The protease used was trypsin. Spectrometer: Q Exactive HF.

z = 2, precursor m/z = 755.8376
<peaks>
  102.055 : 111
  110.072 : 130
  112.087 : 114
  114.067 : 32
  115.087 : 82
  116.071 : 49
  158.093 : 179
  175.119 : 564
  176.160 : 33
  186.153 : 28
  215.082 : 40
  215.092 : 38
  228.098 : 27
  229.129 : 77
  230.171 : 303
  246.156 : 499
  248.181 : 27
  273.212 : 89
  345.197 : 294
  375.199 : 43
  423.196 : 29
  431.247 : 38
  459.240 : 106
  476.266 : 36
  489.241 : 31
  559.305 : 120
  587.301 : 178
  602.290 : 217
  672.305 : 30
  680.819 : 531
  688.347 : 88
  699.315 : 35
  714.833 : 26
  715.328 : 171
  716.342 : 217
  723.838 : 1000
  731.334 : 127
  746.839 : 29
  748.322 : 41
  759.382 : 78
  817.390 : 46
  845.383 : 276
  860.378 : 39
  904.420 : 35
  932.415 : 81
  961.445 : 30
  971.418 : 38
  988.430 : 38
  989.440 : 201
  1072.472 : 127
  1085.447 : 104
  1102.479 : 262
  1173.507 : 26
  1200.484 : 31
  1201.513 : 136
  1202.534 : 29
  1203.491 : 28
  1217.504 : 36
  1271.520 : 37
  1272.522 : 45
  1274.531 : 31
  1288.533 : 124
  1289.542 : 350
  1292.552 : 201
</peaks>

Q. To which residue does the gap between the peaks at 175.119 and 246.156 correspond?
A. The separation is 71.037, consistent with alanine (A) at residue mass 71.037.

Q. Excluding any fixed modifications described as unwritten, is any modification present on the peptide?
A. Yes. The peptide carries the following: a TMT 6/10/11-plex tag on the N-terminus and oxidation on M8.

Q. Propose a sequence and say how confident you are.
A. [TMT6plex]-DNQEESGM[Oxidation]EAR
Est. probability: 99%

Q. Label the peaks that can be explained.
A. prec-CH4SO 2+ = 723.838, y1 = 175.119, y2 = 246.156, whole tag = 230.171, b1 = 345.197, b5 = 845.383, y10-CH4SO = 1102.479, y6-CH4SO = 602.290, b4 = 716.342, b7 = 989.440, y1-NH3 = 158.093, b3 = 587.301, b9-CH4SO = 1201.513, y7-CH4SO = 731.334, b8-CH4SO = 1072.472, a3 = 559.305, Imm-R-NH3 = 112.087, Imm-E = 102.055, b2 = 459.240, a4 = 688.347, b6 = 932.415, y2-NH3 = 229.129, a5 = 817.390, y3 = 375.199, y8-CH4SO = 860.378, b7-H2O = 971.418, a2 = 431.247, y9-CH4SO = 988.430, b4-NH3 = 699.315, a6 = 904.420, a7 = 961.445

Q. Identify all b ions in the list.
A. b1, b2, b3, b4, b5, b6 and b7.

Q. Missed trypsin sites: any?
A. None.

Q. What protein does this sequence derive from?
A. CAAX prenyl protease 1 homolog (Zmpste24, Q80W54), residues 293 to 303.